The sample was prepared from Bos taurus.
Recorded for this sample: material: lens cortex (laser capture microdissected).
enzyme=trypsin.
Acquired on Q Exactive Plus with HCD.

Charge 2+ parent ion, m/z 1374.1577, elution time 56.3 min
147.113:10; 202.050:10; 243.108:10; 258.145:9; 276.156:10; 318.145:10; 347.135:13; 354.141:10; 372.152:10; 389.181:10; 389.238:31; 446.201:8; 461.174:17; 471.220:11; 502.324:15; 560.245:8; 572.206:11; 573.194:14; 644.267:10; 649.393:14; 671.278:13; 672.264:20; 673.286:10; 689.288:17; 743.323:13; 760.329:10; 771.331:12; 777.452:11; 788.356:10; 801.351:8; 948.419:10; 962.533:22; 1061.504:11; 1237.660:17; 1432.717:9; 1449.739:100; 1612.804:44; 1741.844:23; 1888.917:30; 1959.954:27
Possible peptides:
* VENGAW(diox)VAFEYPDFQGQQFILEK	90%
Elemental formula: C128H179N29O39 | Precursor error: +3.4 ppm | Bonds covered: 15 of 22 | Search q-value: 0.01
Marked peaks: y1 147.113, y2 276.156, y3 389.238, y4 502.324, y5 649.393, y6 777.452, y8 962.533, y10 1237.660, y12 1449.739, y13 1612.804, y14 1741.844, y15 1888.917, y16 1959.954, b5 471.220, b6 689.288, b7 788.356, y2-H2O 258.145, y12-NH3 1432.717, b6-H2O 671.278, b6-NH3 672.264, b7-NH3 771.331, NGA internal 243.108, W(diox)V internal 318.145, GAW(diox) internal 347.135, ENGA internal 372.152, AW(diox)V internal 389.181, GAW(diox)V internal 446.201